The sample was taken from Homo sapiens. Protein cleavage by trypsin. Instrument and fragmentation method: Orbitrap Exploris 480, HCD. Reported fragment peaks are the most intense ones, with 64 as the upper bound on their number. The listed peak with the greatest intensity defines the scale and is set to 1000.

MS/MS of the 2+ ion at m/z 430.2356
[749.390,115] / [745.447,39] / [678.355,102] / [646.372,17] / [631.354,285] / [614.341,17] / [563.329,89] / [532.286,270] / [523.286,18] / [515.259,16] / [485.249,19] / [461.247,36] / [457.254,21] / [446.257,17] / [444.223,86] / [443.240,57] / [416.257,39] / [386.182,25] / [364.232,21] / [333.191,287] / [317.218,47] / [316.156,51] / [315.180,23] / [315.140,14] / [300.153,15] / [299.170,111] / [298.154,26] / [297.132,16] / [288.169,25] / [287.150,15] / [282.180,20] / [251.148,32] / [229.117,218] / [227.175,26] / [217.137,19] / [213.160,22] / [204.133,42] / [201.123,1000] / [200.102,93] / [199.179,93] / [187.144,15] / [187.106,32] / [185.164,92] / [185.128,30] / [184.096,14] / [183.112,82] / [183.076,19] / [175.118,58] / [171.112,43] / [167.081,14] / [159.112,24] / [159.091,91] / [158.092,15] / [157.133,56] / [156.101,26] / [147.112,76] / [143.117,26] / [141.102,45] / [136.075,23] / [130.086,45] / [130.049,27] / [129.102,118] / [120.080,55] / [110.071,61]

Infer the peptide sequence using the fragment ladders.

Charge 2+ and m/z 430.2356 put the neutral mass of the precursor at 858.457 Da.

The y series is read from the C-terminus and starts from water plus a proton (19.018):
y1 147.112: +128.094 = K
y2 333.191: +186.079 = W
y3 461.247: +128.056 = Q
y4 532.286: +71.039 = A
y5 631.354: +99.068 = V
Taking the last y ion from MH+ leaves 228.11 = possibly D + L/I, or E + V, or M + P

These steps get as far as <gap 228.11>VAQWK, leaving the gaps open.

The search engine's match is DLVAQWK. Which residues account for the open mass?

The gap of 228.11 is DL, calculated 228.111.
Calculated mass 858.460 Da; observed 858.457 Da.

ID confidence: 99%
Peak annotations: 129.102 [y1-H2O+] | 130.086 [y1-NH3+] | 143.117 [int(VA-CO)] | 147.112 [y1+] | 159.091 [imm. W] | 171.112 [int(VA)] | 185.164 [int(LV-CO)] | 200.102 [int(AQ)] | 201.123 [a2+] | 213.160 [int(LV)] | 229.117 [b2+] | 299.170 [int(VAQ)] | 315.180 [y2-H2O+] | 333.191 [y2+] | 386.182 [int(AQW)] | 443.240 [y3-H2O+] | 444.223 [y3-NH3+] | 461.247 [y3+] | 485.249 [int(VAQW)] | 515.259 [y4-NH3+] | 532.286 [y4+] | 631.354 [y5+]